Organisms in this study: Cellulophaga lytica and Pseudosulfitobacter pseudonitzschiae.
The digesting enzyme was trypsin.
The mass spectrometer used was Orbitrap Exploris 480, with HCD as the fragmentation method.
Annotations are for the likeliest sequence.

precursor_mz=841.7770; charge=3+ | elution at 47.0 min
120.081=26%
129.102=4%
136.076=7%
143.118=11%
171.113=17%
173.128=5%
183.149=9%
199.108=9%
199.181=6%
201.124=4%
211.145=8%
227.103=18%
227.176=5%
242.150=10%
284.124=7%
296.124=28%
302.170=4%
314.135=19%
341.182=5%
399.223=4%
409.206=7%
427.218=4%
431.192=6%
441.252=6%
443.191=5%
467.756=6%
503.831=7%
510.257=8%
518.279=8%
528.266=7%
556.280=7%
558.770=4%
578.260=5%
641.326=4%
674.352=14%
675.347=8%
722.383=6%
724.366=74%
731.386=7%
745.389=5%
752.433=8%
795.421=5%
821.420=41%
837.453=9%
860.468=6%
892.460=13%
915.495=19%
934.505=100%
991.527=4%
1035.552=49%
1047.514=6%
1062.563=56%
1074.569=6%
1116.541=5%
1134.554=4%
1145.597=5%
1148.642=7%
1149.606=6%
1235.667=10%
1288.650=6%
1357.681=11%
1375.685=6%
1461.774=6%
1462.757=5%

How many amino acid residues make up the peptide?
Length: 23 residues.

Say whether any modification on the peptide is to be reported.
Modifications to report: none.

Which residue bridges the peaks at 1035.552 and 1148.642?
A residue mass of 113.084, that of leucine or isoleucine (L/I), matches the observed gap of 113.090.

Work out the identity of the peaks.
| m/z | ion |
|---|---|
| 120.081 | Imm-F |
| 129.102 | y1-18 |
| 136.076 | Imm-Y |
| 143.118 | a2 |
| 171.113 | b2 |
| 173.128 | int(SI-28) |
| 183.149 | int(PL-28) |
| 199.108 | int(TP) |
| 201.124 | int(SI) |
| 211.145 | int(PL) |
| 227.103 | int(PE) |
| 242.150 | b3 |
| 284.124 | int(APD) |
| 296.124 | int(PES-18) |
| 302.170 | int(SIT) |
| 314.135 | int(PES) |
| 341.182 | int(PDK) |
| 399.223 | int(SITP) |
| 427.218 | int(PESI) |
| 431.192 | int(PADF) |
| 441.252 | y3 |
| 467.756 | y8(2+) |
| 518.279 | y9(2+) |
| 528.266 | int(PESIT) |
| 556.280 | y4 |
| 578.260 | int(PADFF) |
| 641.326 | int(PLPADF) |
| 674.352 | y12-17(2+) |
| 722.383 | y13-18(2+) |
| 724.366 | y6 |
| 731.386 | y13(2+) |
| 752.433 | b8 |
| 795.421 | b15(2+) |
| 837.453 | y7 |
| 915.495 | b9 |
| 934.505 | y8 |
| 1035.552 | y9 |
| 1062.563 | b10 |
| 1148.642 | y10 |
| 1235.667 | y11 |
| 1288.650 | b12 |
| 1357.681 | b13-18 |
| 1375.685 | b13 |
| 1461.774 | y13 |

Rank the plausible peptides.
GLAPDKGLYFPESITPLPADFFK - firm

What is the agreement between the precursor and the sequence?
The calculated m/z equals 841.7772; accordingly, the error equals -0.2 ppm.

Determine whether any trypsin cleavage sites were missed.
1, located after K6.

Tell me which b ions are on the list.
b2, b3, b8, b9, b10, b12, b13 and b15.

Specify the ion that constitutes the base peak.
Peak m/z 934.505 -> y8: the last 8 residues (PLPADFFK), charge 1+.